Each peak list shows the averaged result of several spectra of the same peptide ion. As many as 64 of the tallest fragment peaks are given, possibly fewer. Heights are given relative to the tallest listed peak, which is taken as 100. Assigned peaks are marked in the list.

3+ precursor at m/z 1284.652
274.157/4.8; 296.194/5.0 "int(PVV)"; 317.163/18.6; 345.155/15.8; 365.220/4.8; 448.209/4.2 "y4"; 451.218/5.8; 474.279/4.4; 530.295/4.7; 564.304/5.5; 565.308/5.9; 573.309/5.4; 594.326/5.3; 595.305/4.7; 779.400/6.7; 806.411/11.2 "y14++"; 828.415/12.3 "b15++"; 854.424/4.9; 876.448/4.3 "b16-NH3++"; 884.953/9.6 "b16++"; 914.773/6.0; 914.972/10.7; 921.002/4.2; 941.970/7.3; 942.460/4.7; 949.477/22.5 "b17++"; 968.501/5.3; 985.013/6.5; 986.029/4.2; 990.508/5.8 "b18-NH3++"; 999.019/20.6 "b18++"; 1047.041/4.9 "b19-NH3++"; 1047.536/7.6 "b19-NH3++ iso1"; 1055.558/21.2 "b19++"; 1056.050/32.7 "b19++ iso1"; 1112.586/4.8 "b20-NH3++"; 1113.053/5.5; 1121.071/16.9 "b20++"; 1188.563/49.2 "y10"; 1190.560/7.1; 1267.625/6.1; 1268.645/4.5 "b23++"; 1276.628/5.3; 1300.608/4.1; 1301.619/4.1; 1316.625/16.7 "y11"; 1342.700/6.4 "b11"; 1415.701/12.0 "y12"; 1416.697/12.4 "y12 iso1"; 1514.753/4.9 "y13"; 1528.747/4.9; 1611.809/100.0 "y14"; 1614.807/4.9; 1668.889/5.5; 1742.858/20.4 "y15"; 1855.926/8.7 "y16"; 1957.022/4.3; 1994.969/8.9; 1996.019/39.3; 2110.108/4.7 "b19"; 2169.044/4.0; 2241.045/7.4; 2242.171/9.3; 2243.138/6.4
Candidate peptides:
- KVENIVREEMNNAGAIEVLMPVVQPSELWQESGR, good, 90%
Mods: none
Formula: C166H271N47O54S2
Monoisotopic mass: 3850.9346 Da
Bonds covered: 12 of 33
Residues whose order the peaks leave open: K1-N11, N12-A15, P25-Q30, E31-R34

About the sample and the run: Sample from Escherichia coli. Fragmented using HCD.